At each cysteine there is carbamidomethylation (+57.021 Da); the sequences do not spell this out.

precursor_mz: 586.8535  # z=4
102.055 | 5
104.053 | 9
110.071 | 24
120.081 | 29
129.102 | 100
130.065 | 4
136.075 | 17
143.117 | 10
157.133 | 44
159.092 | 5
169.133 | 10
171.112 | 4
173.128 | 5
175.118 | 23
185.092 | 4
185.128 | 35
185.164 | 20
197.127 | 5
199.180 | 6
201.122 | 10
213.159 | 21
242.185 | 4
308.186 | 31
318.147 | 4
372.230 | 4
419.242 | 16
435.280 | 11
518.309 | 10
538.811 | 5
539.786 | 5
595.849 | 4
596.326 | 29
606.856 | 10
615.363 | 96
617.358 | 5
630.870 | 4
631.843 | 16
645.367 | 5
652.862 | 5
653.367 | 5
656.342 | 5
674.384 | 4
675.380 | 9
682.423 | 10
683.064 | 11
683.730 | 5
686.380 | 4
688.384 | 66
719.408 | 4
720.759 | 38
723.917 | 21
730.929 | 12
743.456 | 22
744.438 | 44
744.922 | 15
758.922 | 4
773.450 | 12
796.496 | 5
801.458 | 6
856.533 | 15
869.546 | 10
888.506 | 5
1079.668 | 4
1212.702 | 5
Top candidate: LALIDRLISHGADILKPVMLR (confidence 0.99)
Theoretical neutral mass: 2343.3824 Da; Precursor mass error: +1.0 ppm; Protein: Ankyrin repeat and MYND domain-containing protein 1 (ANKMY1, Q9P2S6); Position in protein: 751-771; Protein's organism: Homo sapiens
Fragment annotation: y5 (615.363), b13 2+ (688.384), a2 (157.133), y20 3+ (744.438), y19 3+ (720.759), b2 (185.128), y5 2+ (308.186), imm H (110.071), y1 (175.118), y6 (743.456), y3 (419.242), y7 (856.533), b14 2+ (744.922), y18 3+ (683.064), internal PV-CO (169.133), b6 (682.423), y11 2+ (606.856), internal IS (201.122), y4 (518.309), imm M (104.053), y12 2+ (675.380), b15 2+ (801.458), y17 3+ (645.367), internal IS-CO (173.128), y11 (1212.702), internal PV (197.127), internal LK (242.185), b12 2+ (630.870), y6 2+ (372.230)

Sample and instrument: Sample: Homo sapiens. The sample: material: ejaculated spermatozoa. The protease here was trypsin. MS2 fragmentation method: HCD.